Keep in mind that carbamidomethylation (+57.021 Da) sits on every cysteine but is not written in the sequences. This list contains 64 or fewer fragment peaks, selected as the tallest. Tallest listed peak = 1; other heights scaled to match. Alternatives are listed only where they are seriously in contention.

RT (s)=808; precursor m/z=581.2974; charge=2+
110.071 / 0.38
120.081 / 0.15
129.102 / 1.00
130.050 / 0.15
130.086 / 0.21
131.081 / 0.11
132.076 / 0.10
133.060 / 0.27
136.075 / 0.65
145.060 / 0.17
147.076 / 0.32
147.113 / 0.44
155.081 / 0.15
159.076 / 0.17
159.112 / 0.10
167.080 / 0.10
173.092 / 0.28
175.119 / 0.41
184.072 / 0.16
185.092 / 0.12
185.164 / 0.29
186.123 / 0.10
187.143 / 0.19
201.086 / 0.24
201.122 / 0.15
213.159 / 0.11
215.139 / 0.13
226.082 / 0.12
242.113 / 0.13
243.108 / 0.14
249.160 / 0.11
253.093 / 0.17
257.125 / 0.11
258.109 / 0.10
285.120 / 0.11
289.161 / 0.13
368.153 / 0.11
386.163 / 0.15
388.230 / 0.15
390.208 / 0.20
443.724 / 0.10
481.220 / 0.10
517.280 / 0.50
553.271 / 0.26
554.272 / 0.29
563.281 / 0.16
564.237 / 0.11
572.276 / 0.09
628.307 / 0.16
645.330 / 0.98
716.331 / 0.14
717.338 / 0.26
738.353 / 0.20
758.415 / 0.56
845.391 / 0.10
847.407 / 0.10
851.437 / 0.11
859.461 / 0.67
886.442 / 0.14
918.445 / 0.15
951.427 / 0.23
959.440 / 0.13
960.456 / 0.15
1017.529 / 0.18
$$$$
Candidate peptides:
1) GSGTTIQEVNR, probability 99%
Mods: none
Molecular formula: C46H80N16O19
Calculated mass: 1160.5786 Da
Precursor mass error: +1.4 ppm
Backbone bonds with an ion: 6 of 10
Order not fixed by the main ion series: G1-S2, G3-T4, I6-E8
Peak labels: b2 (145.060), y1 (175.119), b3-H2O (184.072), b4-H2O (285.120), y2 (289.161), b5-H2O (386.163), y3 (388.230), y5-NH3 (628.307), y6 (758.415), y7 (859.461), y9 (1017.529)

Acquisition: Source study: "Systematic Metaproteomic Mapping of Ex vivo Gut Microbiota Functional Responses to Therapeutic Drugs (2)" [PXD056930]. Experimental condition: organism: human gut metagenome; material: feces (ex vivo cultured gut microbiota). Enzymatic digestion was performed using trypsin. Acquisition: HCD on Orbitrap Exploris 480.